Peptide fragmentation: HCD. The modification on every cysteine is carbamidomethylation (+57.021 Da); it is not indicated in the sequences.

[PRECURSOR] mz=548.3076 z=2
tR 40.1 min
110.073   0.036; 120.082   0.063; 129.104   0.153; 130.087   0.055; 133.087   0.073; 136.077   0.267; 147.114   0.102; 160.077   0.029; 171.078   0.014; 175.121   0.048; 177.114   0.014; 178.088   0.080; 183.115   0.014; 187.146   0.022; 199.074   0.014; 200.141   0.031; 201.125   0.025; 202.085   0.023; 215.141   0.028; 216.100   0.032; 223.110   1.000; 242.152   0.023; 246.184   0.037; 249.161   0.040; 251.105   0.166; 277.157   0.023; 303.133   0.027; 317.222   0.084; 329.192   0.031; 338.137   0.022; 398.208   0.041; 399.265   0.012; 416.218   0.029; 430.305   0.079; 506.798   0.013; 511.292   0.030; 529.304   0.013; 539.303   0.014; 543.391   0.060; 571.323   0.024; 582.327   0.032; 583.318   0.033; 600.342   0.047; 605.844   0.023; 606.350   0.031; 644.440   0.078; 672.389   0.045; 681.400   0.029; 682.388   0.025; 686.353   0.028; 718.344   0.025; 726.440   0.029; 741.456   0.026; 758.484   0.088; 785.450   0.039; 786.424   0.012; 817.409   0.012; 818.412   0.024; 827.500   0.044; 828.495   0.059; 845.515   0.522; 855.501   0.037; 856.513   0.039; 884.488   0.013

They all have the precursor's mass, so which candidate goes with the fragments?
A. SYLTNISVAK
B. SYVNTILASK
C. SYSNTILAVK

SYSNTILAVK, labeled C.

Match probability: 0.99
Ions assigned: 129.10 -> y1-H2O; 130.09 -> y1-NH3; 136.08 -> imm Y; 147.11 -> y1; 187.15 -> internal TI-CO; 202.09 -> internal SN; 215.14 -> internal TI; 216.10 -> internal NT; 223.11 -> a2; 246.18 -> y2; 251.11 -> b2; 303.13 -> internal SNT; 317.22 -> y3; 338.14 -> b3; 399.27 -> internal TILA; 416.22 -> internal SNTI; 430.31 -> y4; 539.30 -> parent-H2O++; 543.39 -> y5; 644.44 -> y6; 741.46 -> y7-NH3; 758.48 -> y7; 827.50 -> y8-H2O; 828.50 -> y8-NH3; 845.52 -> y8